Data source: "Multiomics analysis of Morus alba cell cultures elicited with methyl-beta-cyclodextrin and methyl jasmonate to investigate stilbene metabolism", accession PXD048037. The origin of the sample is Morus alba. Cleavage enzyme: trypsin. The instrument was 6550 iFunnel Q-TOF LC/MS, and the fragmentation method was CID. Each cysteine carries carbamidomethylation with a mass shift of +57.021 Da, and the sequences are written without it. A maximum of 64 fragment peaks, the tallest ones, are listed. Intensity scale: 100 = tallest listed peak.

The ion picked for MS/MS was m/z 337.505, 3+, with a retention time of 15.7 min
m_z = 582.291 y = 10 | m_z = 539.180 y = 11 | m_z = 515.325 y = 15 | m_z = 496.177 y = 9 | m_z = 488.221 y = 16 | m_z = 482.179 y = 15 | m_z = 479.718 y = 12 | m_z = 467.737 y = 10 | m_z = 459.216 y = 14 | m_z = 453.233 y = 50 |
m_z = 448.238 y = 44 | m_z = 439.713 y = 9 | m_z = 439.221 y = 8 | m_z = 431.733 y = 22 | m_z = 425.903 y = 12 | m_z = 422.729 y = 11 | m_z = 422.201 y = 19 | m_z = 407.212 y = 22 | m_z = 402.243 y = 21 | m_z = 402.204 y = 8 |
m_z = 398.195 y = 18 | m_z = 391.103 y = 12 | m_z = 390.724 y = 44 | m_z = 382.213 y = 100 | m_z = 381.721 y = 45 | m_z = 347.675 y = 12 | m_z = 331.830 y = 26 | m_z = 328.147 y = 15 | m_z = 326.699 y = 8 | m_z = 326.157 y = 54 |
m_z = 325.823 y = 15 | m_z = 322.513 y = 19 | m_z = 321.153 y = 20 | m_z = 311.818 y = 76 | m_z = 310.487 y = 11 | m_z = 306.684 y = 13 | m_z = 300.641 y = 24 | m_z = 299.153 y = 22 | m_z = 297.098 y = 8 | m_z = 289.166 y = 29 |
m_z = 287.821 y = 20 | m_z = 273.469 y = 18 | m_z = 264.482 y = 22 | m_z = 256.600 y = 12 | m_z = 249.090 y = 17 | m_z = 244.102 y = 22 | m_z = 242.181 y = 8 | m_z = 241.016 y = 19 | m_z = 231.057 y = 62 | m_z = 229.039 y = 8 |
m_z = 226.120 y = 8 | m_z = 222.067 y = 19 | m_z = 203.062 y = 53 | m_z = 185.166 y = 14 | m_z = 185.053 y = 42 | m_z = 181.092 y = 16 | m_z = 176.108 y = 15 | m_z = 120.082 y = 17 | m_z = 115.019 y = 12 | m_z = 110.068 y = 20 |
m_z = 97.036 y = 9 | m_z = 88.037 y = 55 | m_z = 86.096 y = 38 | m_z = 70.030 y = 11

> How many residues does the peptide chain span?
Length: 8 residues.

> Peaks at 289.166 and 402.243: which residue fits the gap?
It works out to 113.077, which fits leucine or isoleucine (L/I) (residue mass 113.084).

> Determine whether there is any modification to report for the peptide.
No, there is none to report.

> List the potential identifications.
DDQHILNR, 0.99

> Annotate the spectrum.
L/I immonium 86.096, H immonium 110.068, a2 203.062, b2 231.057, y2 289.166, y5++ 326.699, p-NH3+++ 331.830, y6-NH3++ 382.213, y6++ 390.724, y3 402.243, y7++ 448.238, b4 496.177, y4 515.325

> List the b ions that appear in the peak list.
b2 and b4.

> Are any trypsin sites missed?
No.